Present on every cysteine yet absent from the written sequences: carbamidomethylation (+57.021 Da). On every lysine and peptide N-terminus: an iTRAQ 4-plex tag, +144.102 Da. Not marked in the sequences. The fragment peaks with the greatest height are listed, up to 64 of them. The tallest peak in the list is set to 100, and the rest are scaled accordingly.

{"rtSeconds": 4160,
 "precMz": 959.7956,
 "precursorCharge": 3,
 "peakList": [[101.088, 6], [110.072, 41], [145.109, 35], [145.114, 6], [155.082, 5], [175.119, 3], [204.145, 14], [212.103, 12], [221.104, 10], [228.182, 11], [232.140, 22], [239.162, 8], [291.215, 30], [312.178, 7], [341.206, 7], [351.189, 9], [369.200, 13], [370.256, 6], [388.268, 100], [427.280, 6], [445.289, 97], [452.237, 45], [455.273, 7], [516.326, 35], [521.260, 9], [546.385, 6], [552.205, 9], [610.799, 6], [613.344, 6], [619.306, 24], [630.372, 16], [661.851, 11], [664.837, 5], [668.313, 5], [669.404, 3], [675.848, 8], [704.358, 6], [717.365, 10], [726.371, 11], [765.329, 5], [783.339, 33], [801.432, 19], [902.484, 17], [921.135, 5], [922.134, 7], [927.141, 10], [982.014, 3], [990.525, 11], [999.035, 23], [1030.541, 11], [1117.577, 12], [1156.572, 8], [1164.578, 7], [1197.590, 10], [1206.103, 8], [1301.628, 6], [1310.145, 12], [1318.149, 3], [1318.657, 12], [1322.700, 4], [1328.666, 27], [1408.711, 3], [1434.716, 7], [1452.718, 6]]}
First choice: SHT(+79.97)SEDARLNITPNSGATGNNAGPK
Chance of being right: 60%
Also possible: SHTS(+79.97)EDARLNITPNSGATGNNAGPK 40%
Protein: Protein NDRG1 (Ndrg1, Q62433); Location: 364-388
Peak annotations for the first candidate: Imm-H = 110.072 | whole tag = 145.109 | internal-GP = 155.082 | a1 = 204.145 | internal-PN = 212.103 | b1 = 232.140 | y1 = 291.215 | a2 = 341.206 | b2-H2O = 351.189 | b2 = 369.200 | y2-H2O = 370.256 | y2 = 388.268 | y3-H2O = 427.280 | y3 = 445.289 | b3-H3PO4 = 452.237 | internal-ARLN = 455.273 | y4 = 516.326 | y5-NH3 = 613.344 | b10-H3PO4²⁺ = 619.306 | y5 = 630.372 | y13²⁺ = 664.837 | b5-H3PO4 = 668.313 | b11-H3PO4²⁺ = 675.848 | b12-H3PO4²⁺ = 726.371 | b6-H3PO4 = 783.339 | y7 = 801.432 | y8 = 902.484 | parent-H3PO4³⁺ = 927.141 | y19-NH3²⁺ = 990.525 | y19²⁺ = 999.035 | y10 = 1030.541 | y11 = 1117.577 | y22²⁺ = 1164.578 | y23-H3PO4²⁺ = 1206.103 | y13 = 1328.666

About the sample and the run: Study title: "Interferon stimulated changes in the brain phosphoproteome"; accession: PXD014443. organism=Mus musculus. The sample: material: primary astrocytes; extract: singly phosphorylated peptides; fraction: 2. Protease used: trypsin. The measurements were made on Q Exactive.